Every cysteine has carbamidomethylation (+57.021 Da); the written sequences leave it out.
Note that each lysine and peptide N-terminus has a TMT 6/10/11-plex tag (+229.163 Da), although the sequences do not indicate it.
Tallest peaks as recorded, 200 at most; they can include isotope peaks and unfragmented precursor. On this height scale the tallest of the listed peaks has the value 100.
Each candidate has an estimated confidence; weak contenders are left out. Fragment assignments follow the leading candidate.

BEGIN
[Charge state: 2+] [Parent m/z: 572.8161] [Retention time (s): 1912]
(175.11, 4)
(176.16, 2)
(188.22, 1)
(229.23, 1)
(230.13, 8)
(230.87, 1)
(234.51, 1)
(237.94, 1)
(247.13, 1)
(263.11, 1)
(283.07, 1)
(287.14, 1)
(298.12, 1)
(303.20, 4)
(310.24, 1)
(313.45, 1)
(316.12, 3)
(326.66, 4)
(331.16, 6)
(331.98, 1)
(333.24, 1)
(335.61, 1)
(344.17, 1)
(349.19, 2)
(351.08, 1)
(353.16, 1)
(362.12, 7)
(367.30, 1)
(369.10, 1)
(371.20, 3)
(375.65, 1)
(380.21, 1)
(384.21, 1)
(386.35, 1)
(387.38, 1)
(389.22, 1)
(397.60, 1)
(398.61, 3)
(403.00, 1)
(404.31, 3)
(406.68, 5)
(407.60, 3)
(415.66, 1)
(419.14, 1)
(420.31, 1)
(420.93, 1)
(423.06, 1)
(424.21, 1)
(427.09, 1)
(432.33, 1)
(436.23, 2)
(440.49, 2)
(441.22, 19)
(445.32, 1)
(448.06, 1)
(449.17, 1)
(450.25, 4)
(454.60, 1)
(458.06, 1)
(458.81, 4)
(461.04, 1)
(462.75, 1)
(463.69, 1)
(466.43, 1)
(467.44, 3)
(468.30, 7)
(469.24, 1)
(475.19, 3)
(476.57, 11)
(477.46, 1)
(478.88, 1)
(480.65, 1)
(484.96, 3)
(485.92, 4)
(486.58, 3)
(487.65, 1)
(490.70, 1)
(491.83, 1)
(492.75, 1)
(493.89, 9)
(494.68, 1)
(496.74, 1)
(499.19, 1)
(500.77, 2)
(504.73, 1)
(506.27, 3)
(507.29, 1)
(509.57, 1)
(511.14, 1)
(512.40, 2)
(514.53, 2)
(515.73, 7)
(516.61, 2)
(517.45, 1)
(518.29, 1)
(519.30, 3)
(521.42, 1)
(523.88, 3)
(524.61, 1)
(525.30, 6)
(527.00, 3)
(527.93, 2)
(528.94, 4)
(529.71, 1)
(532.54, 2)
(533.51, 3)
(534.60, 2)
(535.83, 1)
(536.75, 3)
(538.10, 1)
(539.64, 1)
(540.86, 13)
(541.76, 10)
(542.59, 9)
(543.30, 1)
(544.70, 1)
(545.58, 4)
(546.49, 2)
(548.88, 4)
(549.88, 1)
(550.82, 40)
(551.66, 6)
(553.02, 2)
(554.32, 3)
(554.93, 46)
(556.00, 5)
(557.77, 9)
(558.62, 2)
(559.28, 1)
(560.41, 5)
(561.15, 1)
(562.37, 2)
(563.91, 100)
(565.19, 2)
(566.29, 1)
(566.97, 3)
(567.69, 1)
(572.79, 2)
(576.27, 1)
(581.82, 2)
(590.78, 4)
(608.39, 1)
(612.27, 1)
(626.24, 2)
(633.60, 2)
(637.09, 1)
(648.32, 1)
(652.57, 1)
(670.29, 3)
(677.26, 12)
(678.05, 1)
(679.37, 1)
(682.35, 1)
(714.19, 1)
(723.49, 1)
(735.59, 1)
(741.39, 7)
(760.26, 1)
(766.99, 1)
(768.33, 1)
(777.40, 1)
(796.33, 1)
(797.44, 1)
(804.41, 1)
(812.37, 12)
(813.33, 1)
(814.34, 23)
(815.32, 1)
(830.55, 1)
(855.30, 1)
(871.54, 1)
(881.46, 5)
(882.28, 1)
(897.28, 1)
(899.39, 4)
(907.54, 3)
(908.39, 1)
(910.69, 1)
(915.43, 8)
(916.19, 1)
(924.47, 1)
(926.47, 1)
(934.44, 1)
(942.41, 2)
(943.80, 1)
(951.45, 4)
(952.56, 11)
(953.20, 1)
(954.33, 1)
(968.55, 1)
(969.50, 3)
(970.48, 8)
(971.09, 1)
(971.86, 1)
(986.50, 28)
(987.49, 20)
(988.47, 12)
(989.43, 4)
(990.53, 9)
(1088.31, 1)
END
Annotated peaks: [(175.11, "y1"), (303.20, "a1"), (316.12, "y3-NH3"), (331.16, "b1"), (450.25, "b2-H2O"), (468.30, "b2"), (469.24, "b2 isotope"), (475.19, "y5"), (563.91, "precursor-H2O++"), (670.29, "b4"), (677.26, "y7"), (741.39, "b5"), (812.37, "b6"), (813.33, "b6 isotope"), (814.34, "y8"), (815.32, "y8 isotope"), (881.46, "b7-H2O"), (882.28, "b7-H2O isotope"), (899.39, "b7"), (952.56, "b8-H2O"), (970.48, "b8")]
Top candidate: THTTAASAR (0.95)
Molecular formula: C44[13C]4H82N15[15N]O16
Error: -2.0 ppm
Share of listed intensity explained: 30%
Backbone bonds with an ion: 7 of 8
Measured neutral mass: 1143.618 Da
Residues whose order the peaks leave open: none

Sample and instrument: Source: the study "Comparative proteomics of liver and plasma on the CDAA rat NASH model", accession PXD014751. The sample was prepared from Rattus norvegicus. Digested with trypsin. Run on Orbitrap Fusion Lumos, fragmented with CID. Low-resolution MS/MS; allow 0.5 m/z on fragment masses.